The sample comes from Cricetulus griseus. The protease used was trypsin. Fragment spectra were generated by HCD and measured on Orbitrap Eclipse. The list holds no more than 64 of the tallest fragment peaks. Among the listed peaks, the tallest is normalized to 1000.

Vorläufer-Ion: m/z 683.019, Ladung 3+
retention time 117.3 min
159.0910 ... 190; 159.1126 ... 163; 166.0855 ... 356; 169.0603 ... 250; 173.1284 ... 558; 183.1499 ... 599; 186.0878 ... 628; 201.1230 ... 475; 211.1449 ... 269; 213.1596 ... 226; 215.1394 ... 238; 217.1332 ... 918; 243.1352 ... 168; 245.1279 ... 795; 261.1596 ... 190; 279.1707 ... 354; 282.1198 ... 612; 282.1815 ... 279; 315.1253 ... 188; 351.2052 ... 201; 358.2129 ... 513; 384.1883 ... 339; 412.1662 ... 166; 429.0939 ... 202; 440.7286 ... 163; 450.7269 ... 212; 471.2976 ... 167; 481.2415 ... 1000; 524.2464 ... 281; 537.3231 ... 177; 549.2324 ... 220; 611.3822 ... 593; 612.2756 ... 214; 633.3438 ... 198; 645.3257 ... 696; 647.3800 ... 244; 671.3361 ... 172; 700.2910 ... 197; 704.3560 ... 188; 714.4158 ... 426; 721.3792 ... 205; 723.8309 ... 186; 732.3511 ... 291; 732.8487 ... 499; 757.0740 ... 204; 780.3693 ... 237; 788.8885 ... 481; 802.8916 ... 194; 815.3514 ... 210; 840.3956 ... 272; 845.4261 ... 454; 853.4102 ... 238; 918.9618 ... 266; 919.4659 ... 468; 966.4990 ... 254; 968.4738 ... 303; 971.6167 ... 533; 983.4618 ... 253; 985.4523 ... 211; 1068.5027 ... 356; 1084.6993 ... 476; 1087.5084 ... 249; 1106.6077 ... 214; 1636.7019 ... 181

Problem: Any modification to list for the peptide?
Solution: Modifications to report: none.

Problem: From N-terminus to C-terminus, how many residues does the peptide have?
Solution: A total of 18 residues.

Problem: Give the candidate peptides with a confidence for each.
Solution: IPFLLSGTSYKDLMPHDL, very high

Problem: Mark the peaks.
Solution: y3 +HDL = 384.1883, y4 +P = 481.2415, y5 +M = 612.2756, y7 +DL = 840.3956, y8 +K = 968.4738, y13++ = 732.3511, y14++ +L = 788.8885, y15++ +L = 845.4261, y16++ +F = 918.9618, y17+++ +P = 645.3257, b2 +IP = 211.1449, b3 +F = 358.2129, b4 +L = 471.2976, y13-NH3++ = 723.8309, y14-NH3++ = 780.3693, a2 = 183.1499, y13++ 13C = 732.8487, y16++ 13C = 919.4659